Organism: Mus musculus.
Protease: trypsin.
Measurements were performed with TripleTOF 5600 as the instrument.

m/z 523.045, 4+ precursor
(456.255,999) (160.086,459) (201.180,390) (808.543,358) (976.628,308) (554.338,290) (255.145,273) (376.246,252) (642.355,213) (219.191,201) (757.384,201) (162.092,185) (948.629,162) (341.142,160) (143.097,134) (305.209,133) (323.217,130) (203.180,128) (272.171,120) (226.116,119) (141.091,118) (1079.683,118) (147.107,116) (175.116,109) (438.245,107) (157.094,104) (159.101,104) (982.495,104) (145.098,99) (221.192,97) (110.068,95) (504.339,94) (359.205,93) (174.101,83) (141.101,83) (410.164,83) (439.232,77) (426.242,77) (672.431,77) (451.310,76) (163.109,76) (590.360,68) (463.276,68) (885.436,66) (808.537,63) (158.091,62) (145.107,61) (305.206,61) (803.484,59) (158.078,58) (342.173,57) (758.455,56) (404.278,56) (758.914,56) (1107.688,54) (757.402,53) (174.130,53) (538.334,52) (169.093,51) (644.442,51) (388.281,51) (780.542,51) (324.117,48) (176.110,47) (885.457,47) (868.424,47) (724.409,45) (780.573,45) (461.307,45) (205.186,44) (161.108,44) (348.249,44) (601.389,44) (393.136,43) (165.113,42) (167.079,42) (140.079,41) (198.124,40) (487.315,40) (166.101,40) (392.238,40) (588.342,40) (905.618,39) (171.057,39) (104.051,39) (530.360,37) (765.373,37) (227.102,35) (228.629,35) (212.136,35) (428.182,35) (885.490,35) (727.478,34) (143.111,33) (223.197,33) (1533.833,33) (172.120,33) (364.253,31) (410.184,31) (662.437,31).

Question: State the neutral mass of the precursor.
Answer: Taking the proton mass 1.00728 off the m/z and then multiplying by 4 gives 2088.151 Da.

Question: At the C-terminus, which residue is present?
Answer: Arginine, written R.

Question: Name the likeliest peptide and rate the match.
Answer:
  [+304.2054]-AK[+304.2054]PAMPQDSVPSPR - almost certain, 99%

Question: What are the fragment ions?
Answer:
ion	m/z
y4	456.255
b2	808.543
b4	976.628
b5 2+	554.338
y2-NH3	255.145
b1	376.246
y6	642.355
y7	757.384
int. PQD	341.142
tag ion	305.209
y2	272.171
int. PQ	226.116
a5	1079.683
y1	175.116
y4-H2O	438.245
y9	982.495
y3	359.205
y4-NH3	439.232
y8	885.436
y1-NH3	158.091
y3-NH3	342.173
b9-H2O 2+	758.914
b5	1107.688
a2	780.542
y8-NH3	868.424
b8 2+	724.409
a1	348.249
int. PQ-CO	198.124
b3	905.618
imm. M	104.051
int. K[+304.2054]P	530.360
y4 2+	228.629

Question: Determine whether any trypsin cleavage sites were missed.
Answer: No.

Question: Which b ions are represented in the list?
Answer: b1, b2, b3, b4, b5 and b8.